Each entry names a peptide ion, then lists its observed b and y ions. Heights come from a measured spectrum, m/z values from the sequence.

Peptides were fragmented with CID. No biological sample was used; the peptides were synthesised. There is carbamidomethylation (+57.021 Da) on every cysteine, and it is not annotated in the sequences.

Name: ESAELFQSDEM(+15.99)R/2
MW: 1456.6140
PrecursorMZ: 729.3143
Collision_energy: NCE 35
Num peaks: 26
217.082 3 b2
288.119 23 b3
322.154 50 y2
391.161 5 y6^2+
417.162 67 b4
451.197 100 y3
464.695 12 y7^2+
521.237 39 y8^2+
530.246 181 b5
566.224 240 y4
585.758 36 y9^2+
621.277 149 y10^2+
653.256 879 y5
664.793 13 y11^2+
677.314 175 b6
781.315 849 y6
805.373 182 b7
892.405 66 b8
928.383 999 y7
1007.432 54 b9
1041.467 350 y8
1136.474 35 b10
1170.510 78 y9
1241.547 17 y10
1283.510 29 b11
1328.579 1 y11

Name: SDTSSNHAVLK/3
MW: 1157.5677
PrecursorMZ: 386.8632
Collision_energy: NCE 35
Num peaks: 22
147.113 81 y1
180.136 1 y3^2+
203.066 299 b2
260.197 16 y2
284.184 36 y5^2+
304.114 46 b3
341.206 48 y6^2+
359.265 87 y3
365.144 36 b7^2+
384.722 5 y7^2+
391.146 1 b4
428.238 365 y8^2+
430.302 37 y4
450.196 6 b9^2+
478.762 999 y9^2+
506.738 19 b10^2+
536.275 145 y10^2+
567.361 14 y5
681.404 2 y6
768.436 6 y7
855.468 2 y8
899.385 1 b9

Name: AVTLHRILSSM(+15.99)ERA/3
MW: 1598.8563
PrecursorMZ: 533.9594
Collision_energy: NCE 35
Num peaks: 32
171.113 34 b2
188.103 8 y3^2+
246.156 21 y2
272.160 41 b3
305.137 4 y5^2+
339.706 50 b6^2+
375.199 21 y3
385.245 25 b4
396.248 74 b7^2+
405.195 24 y7^2+
452.790 134 b8^2+
496.306 73 b9^2+
522.234 194 y4
522.303 194 b5
539.787 16 y9^2+
539.822 16 b10^2+
608.317 296 y10^2+
609.266 224 y5
613.340 20 b11^2+
664.859 229 y11^2+
677.861 35 b12^2+
678.405 35 b6
696.298 125 y6
715.383 999 y12^2+
755.912 81 b13^2+
764.917 23 y13^2+
791.489 22 b7
809.382 50 y7
904.573 6 b8
922.466 10 y8
1078.567 1 y9
1078.637 1 b10

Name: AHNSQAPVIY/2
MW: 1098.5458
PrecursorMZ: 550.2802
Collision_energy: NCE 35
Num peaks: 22
182.081 69 y1
209.103 2 b2
269.622 1 b5^2+
295.165 120 y2
305.141 1 b6^2+
323.146 2 b3
353.667 5 b7^2+
394.234 10 y3
403.201 97 b8^2+
410.178 11 b4
459.743 999 b9^2+
491.286 202 y4
514.762 2 y9^2+
538.237 43 b5
562.324 35 y5
609.274 214 b6
690.382 3 y6
706.327 6 b7
777.414 2 y7
805.395 270 b8
891.457 3 y8
918.479 245 b9

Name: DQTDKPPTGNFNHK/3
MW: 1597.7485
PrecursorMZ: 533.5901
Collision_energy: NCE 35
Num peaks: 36
244.093 122 b2
273.145 2 y4^2+
284.172 4 y2
330.167 4 y5^2+
343.161 2 b6^2+
345.140 24 b3
358.677 7 y6^2+
391.688 2 b7^2+
398.215 6 y3
409.201 1 y7^2+
442.211 7 b8^2+
457.728 5 y8^2+
460.167 10 b4
470.722 3 b9^2+
506.254 72 y9^2+
527.744 202 b10^2+
545.283 7 y4
570.301 75 y10^2+
588.262 3 b5
601.278 1 b11^2+
627.815 205 y11^2+
658.299 2 b12^2+
659.326 7 y5
678.339 999 y12^2+
685.315 5 b6
716.347 19 y6
726.829 25 b13^2+
742.368 1 y13^2+
782.368 2 b7
817.395 9 y7
883.416 3 b8
914.448 4 y8
940.437 1 b9
1011.501 15 y9
1054.480 2 b10
1139.596 1 y10